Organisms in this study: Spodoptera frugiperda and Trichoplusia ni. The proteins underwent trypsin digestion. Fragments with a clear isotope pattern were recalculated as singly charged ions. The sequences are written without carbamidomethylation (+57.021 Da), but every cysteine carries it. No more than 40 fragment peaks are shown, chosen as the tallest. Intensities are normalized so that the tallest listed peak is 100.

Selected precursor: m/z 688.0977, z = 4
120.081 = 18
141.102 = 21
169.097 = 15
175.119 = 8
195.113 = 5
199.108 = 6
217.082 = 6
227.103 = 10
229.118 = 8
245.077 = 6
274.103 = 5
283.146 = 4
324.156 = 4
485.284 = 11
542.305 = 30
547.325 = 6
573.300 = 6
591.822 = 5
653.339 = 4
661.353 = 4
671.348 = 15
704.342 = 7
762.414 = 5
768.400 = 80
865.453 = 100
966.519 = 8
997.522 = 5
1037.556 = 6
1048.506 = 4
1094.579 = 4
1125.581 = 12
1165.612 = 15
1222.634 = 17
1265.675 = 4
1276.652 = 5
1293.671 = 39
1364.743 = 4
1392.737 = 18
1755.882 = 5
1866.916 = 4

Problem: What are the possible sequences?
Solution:
* APPVVHDHIAQQVFTDEPPEGPGGVR, 99%

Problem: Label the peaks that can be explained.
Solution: y9 (865.453); y8 (768.400); b12 (1293.671); y6 (542.305); a2 (141.102); b13 (1392.737); immonium F (120.081); y7 (671.348); b11 (1165.612); b2 (169.097); y5 (485.284); internal EP (227.103); y1 (175.119); b9 (966.519); b10 (1037.556); internal EP-28 (199.108); internal DE (245.077); internal TD (217.082); internal PP (195.113); b12-17 (1276.652); b16 (1755.882); a12 (1265.675); y7-18 (653.339); a13 (1364.743); internal EPP (324.156); b17-18 (1866.916)

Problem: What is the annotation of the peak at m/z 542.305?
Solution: The peak at m/z 542.305 comes from y6, that is, the last 6 residues (GPGGVR), charge 1+.